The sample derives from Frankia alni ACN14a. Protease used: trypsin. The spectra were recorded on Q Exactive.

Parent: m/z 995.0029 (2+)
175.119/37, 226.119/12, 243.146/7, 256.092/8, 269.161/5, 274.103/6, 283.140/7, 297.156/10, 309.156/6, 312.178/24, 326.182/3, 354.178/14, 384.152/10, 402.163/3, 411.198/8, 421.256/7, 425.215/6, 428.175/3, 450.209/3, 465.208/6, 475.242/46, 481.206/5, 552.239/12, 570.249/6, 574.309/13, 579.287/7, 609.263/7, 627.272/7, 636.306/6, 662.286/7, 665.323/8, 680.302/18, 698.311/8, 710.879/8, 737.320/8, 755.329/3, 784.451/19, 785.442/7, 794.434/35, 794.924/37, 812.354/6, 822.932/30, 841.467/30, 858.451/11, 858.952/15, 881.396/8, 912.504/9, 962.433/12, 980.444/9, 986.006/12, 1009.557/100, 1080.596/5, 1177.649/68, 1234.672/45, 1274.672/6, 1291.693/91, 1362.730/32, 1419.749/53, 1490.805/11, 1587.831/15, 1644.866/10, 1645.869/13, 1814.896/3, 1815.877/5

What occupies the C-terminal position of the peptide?
R (arginine).

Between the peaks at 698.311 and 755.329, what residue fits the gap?
The step is 57.018; glycine (G) has residue mass 57.021 and matches it.

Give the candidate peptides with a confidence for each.
GSEAGPAGAGGPAPAGPLVYHR (prob. 0.99)

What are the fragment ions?
- 175.119: y1
- 226.119: int. AGP
- 256.092: b3-H2O
- 274.103: b3
- 283.140: int. GPAG
- 297.156: int. AGPA
- 312.178: y2
- 354.178: int. PAGAG
- 384.152: b5-H2O
- 402.163: b5
- 411.198: int. PAGAGG
- 475.242: y3
- 481.206: b6-H2O
- 552.239: b7-H2O
- 570.249: b7
- 574.309: y4
- 609.263: b8-H2O
- 627.272: b8
- 680.302: b9-H2O
- 698.311: b9
- 737.320: b10-H2O
- 755.329: b10
- 784.451: y6
- 812.354: b11
- 822.932: y18++
- 841.467: y7
- 858.451: y19++
- 858.952: y19++ 13C
- 912.504: y8
- 962.433: b13-H2O
- 980.444: b13
- 986.006: precursor-H2O++
- 1009.557: y9
- 1080.596: y10
- 1177.649: y11
- 1234.672: y12
- 1274.672: y13-NH3
- 1291.693: y13
- 1362.730: y14
- 1419.749: y15
- 1587.831: y17
- 1644.866: y18
- 1645.869: y18 13C
- 1814.896: b21

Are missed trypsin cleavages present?
Count: 0.

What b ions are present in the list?
b3, b5, b7, b8, b9, b10, b11, b13 and b21.

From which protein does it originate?
Branched-chain amino acid aminotransferase (FRAAL4661, Q0RGT3), residues 2 to 23.

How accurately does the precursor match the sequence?
The expected m/z is 995.0005, making the error +2.4 ppm.